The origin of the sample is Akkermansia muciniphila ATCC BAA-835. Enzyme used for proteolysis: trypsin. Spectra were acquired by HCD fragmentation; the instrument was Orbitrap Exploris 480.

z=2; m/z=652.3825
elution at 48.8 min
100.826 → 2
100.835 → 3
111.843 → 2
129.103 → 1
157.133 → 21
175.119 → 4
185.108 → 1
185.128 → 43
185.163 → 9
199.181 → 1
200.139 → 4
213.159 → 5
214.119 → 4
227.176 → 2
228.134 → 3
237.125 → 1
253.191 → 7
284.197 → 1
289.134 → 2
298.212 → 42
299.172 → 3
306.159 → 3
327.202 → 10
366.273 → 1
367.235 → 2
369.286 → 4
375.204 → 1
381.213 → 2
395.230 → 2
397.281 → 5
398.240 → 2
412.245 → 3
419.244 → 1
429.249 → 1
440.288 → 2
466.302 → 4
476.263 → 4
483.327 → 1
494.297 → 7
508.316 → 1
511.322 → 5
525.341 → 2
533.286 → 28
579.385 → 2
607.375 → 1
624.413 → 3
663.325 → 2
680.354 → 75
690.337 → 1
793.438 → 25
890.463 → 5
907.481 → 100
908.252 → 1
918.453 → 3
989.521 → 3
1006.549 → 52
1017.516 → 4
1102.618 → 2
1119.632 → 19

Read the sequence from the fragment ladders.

Since the precursor at m/z 652.3825 has charge 2+, its neutral mass is 1302.750 Da.

The y series goes from the C-terminus, and its starting value is water plus a proton (19.018):
y1 175.119: +156.101 = R
y2 306.159: +131.040 = M
y3 419.244: +113.085 = L/I
y4 476.263: +57.019 = G
y5 533.286: +57.023 = G
y6 680.354: +147.068 = F
y7 793.438: +113.084 = L/I
y8 907.481: +114.043 = N
y9 1006.549: +99.068 = V
y10 1119.632: +113.083 = L/I
Difference between MH+ and the last y ion: 184.13 = possibly A + L/I

b series, read from the N-terminus, starting from a proton (1.007):
b2 185.128: +184.121 = possibly A + L/I
b3 298.212: +113.084 = L/I
b4 397.281: +99.069 = V
b5 511.322: +114.041 = N
b6 624.413: +113.091 = L/I

What the steps support is (184.121 Da)LVNLFGGLMR; they leave the rest open. Mass does not tell L from I, so L stands for either.

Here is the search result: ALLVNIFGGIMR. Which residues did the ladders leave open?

Gap 184.121 -> AL (184.121)
The whole peptide comes to 1302.748 Da, against 1302.750 measured.

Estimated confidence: 0.99
Marked peaks: y8 (907.481), y6 (680.354), y9 (1006.549), b2 (185.128), b3 (298.212), y5 (533.286), y7 (793.438), a2 (157.133), y10 (1119.632), int(LVN) (327.202), int(LV-CO) (185.163), b5-NH3 (494.297), y8-NH3 (890.463), b4 (397.281), int(LV) (213.159), b5 (511.322), y4 (476.263), int(VN) (214.119), y1 (175.119), a4 (369.286), int(NI-CO) (200.139), y9-NH3 (989.521), b6 (624.413), int(NI) (228.134), y2 (306.159), y6-NH3 (663.325), int(LL) (227.176), int(LLVN) (440.288), y2-NH3 (289.134), a5 (483.327), int(LL-CO) (199.181), b6-NH3 (607.375), int(NIF) (375.204), y3 (419.244)